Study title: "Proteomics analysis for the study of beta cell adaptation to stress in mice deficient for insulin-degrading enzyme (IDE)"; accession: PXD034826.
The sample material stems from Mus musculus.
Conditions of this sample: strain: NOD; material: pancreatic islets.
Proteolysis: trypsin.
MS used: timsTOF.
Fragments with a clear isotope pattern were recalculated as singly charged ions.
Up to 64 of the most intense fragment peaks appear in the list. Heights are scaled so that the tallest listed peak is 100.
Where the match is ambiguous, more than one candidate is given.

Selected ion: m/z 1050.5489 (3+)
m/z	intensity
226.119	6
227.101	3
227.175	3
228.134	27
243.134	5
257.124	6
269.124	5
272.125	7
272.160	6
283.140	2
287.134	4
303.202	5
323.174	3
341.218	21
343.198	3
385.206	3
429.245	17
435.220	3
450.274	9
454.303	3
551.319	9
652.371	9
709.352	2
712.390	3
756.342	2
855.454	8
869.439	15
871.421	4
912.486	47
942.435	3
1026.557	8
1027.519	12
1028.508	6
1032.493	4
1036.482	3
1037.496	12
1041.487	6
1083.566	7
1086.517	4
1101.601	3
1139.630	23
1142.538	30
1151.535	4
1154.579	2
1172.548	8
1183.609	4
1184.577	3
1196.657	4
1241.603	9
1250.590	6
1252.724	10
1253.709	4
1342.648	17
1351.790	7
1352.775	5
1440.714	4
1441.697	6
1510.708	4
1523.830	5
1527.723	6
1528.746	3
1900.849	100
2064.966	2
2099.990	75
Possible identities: none found